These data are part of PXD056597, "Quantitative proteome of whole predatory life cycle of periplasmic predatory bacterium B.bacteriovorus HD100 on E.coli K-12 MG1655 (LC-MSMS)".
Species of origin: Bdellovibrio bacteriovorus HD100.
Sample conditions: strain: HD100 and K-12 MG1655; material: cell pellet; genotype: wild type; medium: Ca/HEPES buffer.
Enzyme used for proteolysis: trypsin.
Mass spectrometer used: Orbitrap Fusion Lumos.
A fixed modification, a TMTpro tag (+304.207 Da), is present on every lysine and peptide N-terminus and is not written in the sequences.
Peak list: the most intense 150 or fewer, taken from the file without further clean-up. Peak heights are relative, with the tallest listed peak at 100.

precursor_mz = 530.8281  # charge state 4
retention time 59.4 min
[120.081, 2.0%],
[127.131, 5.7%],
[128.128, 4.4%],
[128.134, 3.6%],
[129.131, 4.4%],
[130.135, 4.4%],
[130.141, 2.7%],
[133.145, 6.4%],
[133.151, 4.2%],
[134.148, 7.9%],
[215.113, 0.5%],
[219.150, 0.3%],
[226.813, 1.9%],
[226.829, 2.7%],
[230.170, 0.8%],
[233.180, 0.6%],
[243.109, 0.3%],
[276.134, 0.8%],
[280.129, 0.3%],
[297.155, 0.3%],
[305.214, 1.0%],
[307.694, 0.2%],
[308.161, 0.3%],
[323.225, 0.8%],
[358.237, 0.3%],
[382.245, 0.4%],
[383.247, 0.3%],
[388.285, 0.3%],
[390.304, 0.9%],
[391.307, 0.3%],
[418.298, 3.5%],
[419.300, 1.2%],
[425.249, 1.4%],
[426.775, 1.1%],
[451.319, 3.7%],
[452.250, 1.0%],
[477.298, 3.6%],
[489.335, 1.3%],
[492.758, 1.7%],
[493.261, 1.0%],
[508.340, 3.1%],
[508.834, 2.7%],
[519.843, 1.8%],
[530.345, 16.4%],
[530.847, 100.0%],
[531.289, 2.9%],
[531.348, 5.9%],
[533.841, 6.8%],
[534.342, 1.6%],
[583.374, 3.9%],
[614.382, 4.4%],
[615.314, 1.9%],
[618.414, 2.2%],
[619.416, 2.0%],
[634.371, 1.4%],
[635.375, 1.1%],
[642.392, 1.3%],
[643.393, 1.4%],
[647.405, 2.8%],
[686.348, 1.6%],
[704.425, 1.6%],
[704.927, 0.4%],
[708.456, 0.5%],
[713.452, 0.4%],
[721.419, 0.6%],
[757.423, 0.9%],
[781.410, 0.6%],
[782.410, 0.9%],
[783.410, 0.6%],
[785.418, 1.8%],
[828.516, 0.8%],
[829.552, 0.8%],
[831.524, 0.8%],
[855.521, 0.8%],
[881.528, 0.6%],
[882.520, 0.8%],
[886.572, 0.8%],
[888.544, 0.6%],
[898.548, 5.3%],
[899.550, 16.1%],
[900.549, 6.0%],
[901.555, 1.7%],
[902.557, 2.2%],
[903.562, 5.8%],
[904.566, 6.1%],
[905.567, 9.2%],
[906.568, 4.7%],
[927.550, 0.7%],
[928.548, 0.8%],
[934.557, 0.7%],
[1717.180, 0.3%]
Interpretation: KDTIVQNVYK
Match confidence: 99%
Close rivals: n/a
Theoretical neutral mass: 2119.2823 Da
Bonds covered: 8 of 9
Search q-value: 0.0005
Source protein: Uncharacterized protein (Bd2530, Q6MK80)
Protein's organism: Bdellovibrio bacteriovorus
Annotated peaks: [(134.148, "reporter"), (533.841, "b(4)^2+"), (133.145, "reporter"), (127.131, "reporter"), (130.135, "reporter"), (129.131, "reporter"), (614.382, "y(2)"), (128.128, "reporter"), (133.151, "reporter"), (583.374, "b(5)^2+"), (451.319, "y(1)"), (128.134, "reporter"), (477.298, "b(3)^2+"), (647.405, "b(6)^2+"), (130.141, "reporter"), (704.425, "b(7)^2+"), (534.342, "b(4)^2+ M+1"), (426.775, "b(2)^2+"), (305.214, "tag ion"), (713.452, "y(3)"), (704.927, "b(7)^2+ M+1"), (307.694, "y(2)^2+")]